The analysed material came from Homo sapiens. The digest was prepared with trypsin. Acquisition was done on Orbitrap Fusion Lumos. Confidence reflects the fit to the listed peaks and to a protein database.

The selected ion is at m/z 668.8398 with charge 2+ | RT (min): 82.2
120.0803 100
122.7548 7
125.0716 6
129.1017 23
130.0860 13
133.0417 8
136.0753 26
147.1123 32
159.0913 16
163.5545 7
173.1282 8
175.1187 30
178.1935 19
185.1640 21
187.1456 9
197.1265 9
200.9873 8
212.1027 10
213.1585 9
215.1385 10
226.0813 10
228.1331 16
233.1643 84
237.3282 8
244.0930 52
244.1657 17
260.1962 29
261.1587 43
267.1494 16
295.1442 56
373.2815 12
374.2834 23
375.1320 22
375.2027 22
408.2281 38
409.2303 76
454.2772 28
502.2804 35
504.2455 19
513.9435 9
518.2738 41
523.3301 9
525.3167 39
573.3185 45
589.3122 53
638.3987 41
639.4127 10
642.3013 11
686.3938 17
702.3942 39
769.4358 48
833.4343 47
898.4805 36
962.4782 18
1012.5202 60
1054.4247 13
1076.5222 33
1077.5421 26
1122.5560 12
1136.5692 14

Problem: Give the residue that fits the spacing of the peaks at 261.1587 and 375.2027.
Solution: Subtraction gives 114.0440, which matches the residue mass of asparagine (N) (114.0429).

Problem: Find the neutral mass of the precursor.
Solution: 1335.665 Da, where the mass equals 2 times (m/z − 1.00728).

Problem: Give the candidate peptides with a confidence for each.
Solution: FLNEMIAPVM[Oxidation]R
Confidence: 0.90
Next best: FLNEM[Oxidation]IAPVMR, probability 0.05
Localization is not certain.

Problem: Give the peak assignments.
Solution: 175.12 y1 | 518.27 y4 | 589.31 y5 | 702.39 y6 | 833.43 y7 | 962.48 y8 | 1076.52 y9 | 261.16 b2 | 375.20 b3 | 504.25 b4 | 454.28 y4-CH4SO | 525.32 y5-CH4SO | 638.40 y6-CH4SO | 769.44 y7-CH4SO | 898.48 y8-CH4SO | 1012.52 y9-CH4SO | 233.16 a2 | 375.13 int. NEM | 120.08 immonium F